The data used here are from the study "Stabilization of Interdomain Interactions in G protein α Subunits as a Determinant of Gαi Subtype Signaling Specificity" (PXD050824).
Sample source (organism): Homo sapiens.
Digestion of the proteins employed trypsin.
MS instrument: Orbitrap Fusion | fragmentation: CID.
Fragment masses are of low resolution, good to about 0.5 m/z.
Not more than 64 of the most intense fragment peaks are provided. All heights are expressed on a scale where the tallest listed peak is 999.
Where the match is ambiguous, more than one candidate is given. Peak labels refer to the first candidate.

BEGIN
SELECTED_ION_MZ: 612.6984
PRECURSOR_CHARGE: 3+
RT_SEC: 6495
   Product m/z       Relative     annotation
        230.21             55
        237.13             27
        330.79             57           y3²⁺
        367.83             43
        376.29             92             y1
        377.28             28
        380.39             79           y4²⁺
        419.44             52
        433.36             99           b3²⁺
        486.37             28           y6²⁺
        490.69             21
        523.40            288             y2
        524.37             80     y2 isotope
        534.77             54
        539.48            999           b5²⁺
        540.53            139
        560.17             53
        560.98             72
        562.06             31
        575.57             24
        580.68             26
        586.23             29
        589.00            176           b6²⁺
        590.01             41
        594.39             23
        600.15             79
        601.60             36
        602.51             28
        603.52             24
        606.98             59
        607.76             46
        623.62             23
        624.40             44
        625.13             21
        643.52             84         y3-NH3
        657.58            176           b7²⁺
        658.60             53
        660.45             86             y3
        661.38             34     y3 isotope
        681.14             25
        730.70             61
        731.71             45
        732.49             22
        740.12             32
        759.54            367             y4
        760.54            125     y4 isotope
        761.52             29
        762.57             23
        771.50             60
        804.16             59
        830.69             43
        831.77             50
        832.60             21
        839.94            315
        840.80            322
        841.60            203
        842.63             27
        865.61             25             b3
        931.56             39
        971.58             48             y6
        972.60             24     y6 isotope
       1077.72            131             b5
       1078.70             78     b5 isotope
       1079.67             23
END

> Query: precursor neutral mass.
1835.073 Da, found by subtracting 1.00728 from the m/z and multiplying the difference by 3.

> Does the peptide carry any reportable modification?
Yes. Modification entry: a TMT 6/10/11-plex tag on the N-terminus, a TMT 6/10/11-plex tag on K2 and a TMT 6/10/11-plex tag on K9.

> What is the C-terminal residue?
Lysine, i.e. K.

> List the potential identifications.
[TMT6plex]-FK[TMT6plex]MPDVHFK[TMT6plex]
Probability correct: 99%
Not ruled out: n/a

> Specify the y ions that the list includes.
y1, y2, y3, y4 and y6.

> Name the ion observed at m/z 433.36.
m/z 433.36: b3²⁺, the first 3 residues (FKM), charge 2+.